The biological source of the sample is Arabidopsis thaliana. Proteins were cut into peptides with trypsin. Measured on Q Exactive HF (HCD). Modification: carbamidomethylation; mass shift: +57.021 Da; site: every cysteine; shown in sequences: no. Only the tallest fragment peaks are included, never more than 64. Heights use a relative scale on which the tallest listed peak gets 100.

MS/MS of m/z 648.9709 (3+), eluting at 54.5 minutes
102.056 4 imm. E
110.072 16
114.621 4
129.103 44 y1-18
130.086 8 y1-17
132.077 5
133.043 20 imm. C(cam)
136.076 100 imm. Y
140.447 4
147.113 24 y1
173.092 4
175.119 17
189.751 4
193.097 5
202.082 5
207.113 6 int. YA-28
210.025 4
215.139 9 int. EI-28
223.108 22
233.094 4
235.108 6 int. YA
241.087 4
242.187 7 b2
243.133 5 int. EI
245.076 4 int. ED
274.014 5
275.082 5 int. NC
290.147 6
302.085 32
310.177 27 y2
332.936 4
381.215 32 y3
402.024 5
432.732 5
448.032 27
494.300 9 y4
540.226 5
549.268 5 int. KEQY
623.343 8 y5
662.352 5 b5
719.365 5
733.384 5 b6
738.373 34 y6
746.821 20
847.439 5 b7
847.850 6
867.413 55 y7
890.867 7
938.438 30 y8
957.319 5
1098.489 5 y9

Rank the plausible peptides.
LKEQYANCAEDEIAYK
Assignment confidence: 0.99

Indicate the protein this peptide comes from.
Actin-related protein 7 (ARP7, Q8L4Y5), residues 198 to 213; number of other genes with the same peptide: 1.

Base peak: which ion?
The m/z 136.076 peak is imm. Y, meaning the immonium ion of tyrosine.